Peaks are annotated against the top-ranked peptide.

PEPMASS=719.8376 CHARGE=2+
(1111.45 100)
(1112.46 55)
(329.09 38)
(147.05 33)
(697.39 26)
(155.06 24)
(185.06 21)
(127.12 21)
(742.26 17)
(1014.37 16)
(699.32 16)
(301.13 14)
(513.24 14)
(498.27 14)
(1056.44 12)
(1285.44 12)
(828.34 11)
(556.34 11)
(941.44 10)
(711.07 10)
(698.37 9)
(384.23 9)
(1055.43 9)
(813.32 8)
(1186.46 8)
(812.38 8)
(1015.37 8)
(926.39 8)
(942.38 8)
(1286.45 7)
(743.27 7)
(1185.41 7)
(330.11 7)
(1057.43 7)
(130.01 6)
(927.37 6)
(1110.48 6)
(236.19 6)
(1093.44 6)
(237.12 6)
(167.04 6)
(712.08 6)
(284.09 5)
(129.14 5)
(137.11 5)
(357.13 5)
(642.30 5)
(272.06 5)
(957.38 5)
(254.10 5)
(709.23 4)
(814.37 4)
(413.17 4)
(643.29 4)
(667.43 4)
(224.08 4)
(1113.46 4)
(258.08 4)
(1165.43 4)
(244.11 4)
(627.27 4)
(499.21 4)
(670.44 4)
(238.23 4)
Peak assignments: 167.04 y1-H2O+; 185.06 y1+; 236.19 b2-H2O+; 254.10 b2+; 384.23 y3+; 498.27 b4+; 499.21 b4+ isotope; 513.24 y4+; 627.27 b5+; 697.39 y6+; 698.37 y6+ isotope; 711.07 precursor-H2O++; 742.26 b6+; 743.27 b6+ isotope; 812.38 y7+; 813.32 b7+; 814.37 b7+ isotope; 926.39 b8+; 941.44 y8+; 942.38 y8+ isotope; 1055.43 b9+; 1056.44 y9+; 1057.43 y9+ isotope; 1165.43 b10-H2O+
Match: SR(+10)EDEDALEQAR(+10)
Confidence: almost certain
Other possibilities: none in contention
Modified residues: a heavy SILAC label on R2 and a heavy SILAC label on R12; Calculated monoisotopic mass: 1437.6599 Da; Mass error: +0.5 ppm; Bonds covered: 9 of 11; From protein: Bromodomain-containing protein 4 (BRD4, O60885); Location: 1262-1273; Observed mass: 1437.661 Da; Residues the ladder does not order: S1-R2, Q10-A11

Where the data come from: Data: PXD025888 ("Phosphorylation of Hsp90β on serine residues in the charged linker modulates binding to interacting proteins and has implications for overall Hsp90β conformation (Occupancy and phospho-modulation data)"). Sample from Homo sapiens. Instrument: Orbitrap Fusion. Fragments were measured at unit resolution, so match them within 0.5 m/z.